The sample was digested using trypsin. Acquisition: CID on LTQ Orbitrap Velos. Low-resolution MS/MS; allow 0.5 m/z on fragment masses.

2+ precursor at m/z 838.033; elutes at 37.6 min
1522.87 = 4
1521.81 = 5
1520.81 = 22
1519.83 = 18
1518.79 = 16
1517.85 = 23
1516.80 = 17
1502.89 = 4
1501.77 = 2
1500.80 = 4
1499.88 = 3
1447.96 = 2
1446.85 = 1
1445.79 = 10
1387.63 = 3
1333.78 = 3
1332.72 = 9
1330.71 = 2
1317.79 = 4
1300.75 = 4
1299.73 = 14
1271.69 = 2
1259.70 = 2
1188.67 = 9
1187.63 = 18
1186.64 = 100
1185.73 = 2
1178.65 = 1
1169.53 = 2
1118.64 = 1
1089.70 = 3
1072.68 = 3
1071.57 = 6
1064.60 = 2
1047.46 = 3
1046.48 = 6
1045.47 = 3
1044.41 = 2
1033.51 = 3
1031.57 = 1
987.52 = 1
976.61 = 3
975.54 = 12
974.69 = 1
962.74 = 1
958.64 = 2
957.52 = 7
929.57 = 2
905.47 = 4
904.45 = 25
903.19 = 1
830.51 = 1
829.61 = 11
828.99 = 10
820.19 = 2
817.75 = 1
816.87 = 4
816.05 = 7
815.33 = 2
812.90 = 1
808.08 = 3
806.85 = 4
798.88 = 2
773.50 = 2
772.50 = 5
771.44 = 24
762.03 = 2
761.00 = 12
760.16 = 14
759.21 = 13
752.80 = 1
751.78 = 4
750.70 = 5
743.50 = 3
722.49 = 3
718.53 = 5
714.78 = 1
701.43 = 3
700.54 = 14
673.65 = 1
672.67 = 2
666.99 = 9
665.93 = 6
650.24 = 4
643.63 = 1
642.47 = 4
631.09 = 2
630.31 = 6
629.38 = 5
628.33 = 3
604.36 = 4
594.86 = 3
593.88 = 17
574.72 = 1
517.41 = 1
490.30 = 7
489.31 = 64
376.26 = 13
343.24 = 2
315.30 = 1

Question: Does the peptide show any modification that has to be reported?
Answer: Yes, it carries a TMT 6/10/11-plex tag on the N-terminus, a TMT 6/10/11-plex tag on K2 and a TMT 6/10/11-plex tag on K8.

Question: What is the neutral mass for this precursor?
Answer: 1674.051 Da; that is (m/z − 1.00728) times 2.

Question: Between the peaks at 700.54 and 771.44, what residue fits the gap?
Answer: Gap of 70.90 observed, consistent with residue mass 71.04 for alanine (A).

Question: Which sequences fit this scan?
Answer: (tmt)-LK(tmt)AWNDIK(tmt)
Confidence in the match: high

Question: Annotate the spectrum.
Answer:
b1 343.24
y1 376.26
y2 489.31
y2 M+1 490.30
b6^2+ 593.88
y3 604.36
y7^2+ 666.99
b2 700.54
y4 718.53
a3 743.50
b3 771.44
b3 M+1 772.50
parent-H2O^2+ 828.99
y5 904.45
y5 M+1 905.47
a4 929.57
y6 975.54
y6 M+1 976.61
b5 1071.57
b5 M+1 1072.68
b6-NH3 1169.53
b6 1186.64
b6 M+1 1187.63
b7 1299.73
b7 M+1 1300.75
y7 1332.72
y7 M+1 1333.78

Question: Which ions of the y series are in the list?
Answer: y1, y2, y3, y4, y5, y6 and y7.

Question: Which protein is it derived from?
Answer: Large ribosomal subunit protein uL4 (Rpl4, Q9D8E6), residues 174 to 181.

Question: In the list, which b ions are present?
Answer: b1, b2, b3, b5, b6 and b7.

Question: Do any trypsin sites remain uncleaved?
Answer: It contains 1, located after K2.